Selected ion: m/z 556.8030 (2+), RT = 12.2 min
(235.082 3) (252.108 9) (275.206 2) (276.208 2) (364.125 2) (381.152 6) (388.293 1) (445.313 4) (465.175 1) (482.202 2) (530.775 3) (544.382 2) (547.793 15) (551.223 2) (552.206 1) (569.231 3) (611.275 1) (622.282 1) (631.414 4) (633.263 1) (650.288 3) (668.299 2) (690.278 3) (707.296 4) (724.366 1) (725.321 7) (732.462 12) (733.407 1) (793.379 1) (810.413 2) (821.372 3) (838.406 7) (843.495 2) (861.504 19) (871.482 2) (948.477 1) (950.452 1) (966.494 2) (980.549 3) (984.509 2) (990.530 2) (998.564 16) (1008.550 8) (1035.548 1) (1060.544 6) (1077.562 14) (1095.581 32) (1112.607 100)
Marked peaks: 275.206 is y2, 388.293 is y3, 445.313 is y4, 544.382 is y5, 631.414 is y6, 732.462 is y7, 861.504 is y8, 998.564 is y9, 252.108 is b2, 381.152 is b3, 482.202 is b4, 569.231 is b5, 668.299 is b6, 725.321 is b7, 838.406 is b8, 966.494 is b9, 843.495 is y8-H2O, 980.549 is y9-H2O, 235.082 is b2-NH3, 364.125 is b3-NH3, 465.175 is b4-NH3, 551.223 is b5-H2O, 552.206 is b5-NH3, 650.288 is b6-H2O, 821.372 is b8-NH3, 810.413 is a8, 1112.607 is p
Interpretation: NHETSVGLKK
Confidence in the match: probable, 90%
Mods: none
Explained intensity: 68%
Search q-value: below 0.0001
Protein match: Large ribosomal subunit protein bL25 (rplY, B8GZU9)
Protein's organism: Caulobacter vibrioides
Observed mass: 1111.591 Da
Stretches of unproven order: none

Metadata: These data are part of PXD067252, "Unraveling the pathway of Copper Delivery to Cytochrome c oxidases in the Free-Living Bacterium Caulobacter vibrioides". Organism of origin: Caulobacter vibrioides NA1000. Recorded for this sample: strain: NA1000; material: whole cells. Peptides were produced with trypsin as the protease. Instrument used: timsTOF Pro.